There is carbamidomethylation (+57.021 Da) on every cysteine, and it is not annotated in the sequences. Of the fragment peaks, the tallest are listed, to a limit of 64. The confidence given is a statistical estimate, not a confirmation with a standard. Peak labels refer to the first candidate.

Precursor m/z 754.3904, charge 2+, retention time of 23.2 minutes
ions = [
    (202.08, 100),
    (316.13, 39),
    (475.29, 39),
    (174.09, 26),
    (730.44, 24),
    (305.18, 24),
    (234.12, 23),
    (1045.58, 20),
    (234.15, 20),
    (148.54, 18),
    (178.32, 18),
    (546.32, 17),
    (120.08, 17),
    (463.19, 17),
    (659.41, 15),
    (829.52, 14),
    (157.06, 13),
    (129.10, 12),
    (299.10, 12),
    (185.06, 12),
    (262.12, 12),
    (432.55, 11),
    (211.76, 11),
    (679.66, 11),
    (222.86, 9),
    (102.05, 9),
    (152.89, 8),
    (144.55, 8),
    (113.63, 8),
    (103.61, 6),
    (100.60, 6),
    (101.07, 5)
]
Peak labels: 202.08 b_2; 316.13 b_3; 475.29 y_5; 174.09 a_2; 730.44 y_8; 305.18 y_3; 234.12 int(NF-CO); 1045.58 y_11; 234.15 y_2; 546.32 y_6; 120.08 imm F; 463.19 b_4; 659.41 y_7; 829.52 y_9; 129.10 y_1-H2O; 299.10 b_3-NH3; 185.06 b_2-NH3; 262.12 int(NF); 102.05 imm E
Plausible peptides:
1. NSNFSEVALAGLASK [confident]
Modifications: none
Formula: C65H106N18O23
Calculated mass: 1506.7678 Da
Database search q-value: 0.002
Precursor neutral mass: 1506.766 Da

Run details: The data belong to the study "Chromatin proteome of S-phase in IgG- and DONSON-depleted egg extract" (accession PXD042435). The sample derives from Xenopus laevis. Recorded for this sample: material: egg extract replicating chromatin; fraction: band 03. The proteins underwent trypsin digestion. Mass spectrometer: Orbitrap Fusion Lumos.